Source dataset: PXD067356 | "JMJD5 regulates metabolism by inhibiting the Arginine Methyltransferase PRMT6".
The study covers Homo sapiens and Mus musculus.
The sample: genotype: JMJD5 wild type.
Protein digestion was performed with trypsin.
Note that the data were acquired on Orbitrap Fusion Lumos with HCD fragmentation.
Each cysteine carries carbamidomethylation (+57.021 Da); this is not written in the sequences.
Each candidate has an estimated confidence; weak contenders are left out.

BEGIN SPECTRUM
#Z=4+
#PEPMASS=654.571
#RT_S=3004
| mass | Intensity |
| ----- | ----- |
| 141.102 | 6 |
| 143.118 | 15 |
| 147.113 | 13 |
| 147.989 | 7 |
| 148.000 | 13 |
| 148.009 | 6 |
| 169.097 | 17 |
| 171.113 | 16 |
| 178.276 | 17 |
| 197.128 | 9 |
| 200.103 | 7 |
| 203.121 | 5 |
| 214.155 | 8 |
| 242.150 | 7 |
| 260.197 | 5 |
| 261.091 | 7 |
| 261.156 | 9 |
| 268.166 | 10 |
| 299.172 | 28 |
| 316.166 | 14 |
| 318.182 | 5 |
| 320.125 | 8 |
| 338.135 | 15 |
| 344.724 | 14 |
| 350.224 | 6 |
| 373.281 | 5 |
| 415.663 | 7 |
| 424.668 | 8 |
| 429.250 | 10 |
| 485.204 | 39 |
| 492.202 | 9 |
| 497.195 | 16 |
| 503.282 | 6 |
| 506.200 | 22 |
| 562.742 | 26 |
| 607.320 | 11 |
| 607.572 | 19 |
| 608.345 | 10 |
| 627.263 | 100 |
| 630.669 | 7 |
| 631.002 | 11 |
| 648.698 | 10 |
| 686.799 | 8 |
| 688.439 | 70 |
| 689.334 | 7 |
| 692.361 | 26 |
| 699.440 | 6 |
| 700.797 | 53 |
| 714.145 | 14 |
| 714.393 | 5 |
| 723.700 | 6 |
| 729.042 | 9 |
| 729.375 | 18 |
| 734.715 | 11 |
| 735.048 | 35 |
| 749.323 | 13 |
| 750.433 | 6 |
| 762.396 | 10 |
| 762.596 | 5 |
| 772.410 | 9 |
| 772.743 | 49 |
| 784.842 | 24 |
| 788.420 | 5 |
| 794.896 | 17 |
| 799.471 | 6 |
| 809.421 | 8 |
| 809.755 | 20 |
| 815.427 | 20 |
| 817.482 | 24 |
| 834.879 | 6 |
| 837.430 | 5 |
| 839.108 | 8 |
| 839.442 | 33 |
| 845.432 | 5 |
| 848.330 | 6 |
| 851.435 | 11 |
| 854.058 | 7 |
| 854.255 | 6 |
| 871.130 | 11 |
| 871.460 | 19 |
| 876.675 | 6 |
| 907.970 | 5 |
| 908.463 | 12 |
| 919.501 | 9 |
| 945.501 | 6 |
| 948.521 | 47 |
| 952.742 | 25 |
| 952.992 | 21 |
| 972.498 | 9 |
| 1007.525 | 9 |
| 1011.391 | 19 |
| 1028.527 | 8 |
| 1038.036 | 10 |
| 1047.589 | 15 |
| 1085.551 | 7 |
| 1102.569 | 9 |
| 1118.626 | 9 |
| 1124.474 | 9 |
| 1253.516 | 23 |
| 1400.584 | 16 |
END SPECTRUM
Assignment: HQHEDNSYIEFPAVMEPAFIIK, probability 0.99
PTMs: none; Theoretical neutral mass: 2614.2526 Da; Cleavages seen: 13 of 21; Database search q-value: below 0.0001; From protein: Unconventional myosin-IXa (MYO9A, B2RTY4); Location: 630-651; Organism: Homo sapiens; Order not shown by the fragments: H1-S7, P17-F19
Assignments:
- 147.113: y1+
- 260.197: y2+
- 373.281: y3+
- 688.439: y6+
- 344.724: y6++
- 817.482: y7+
- 948.521: y8+
- 1047.589: y9+
- 1118.626: y10+
- 608.345: y11++
- 848.330: b7+
- 424.668: b7++
- 1011.391: b8+
- 506.200: b8++
- 1124.474: b9+
- 562.742: b9++
- 1253.516: b10+
- 627.263: b10++
- 1400.584: b11+
- 700.797: b11++
- 749.323: b12++
- 784.842: b13++
- 799.471: y7-H2O+
- 415.663: b7-H2O++
- 497.195: b8-H2O++
- 268.166: internal PAV
- 316.166: internal FPA
- 429.250: internal PAFI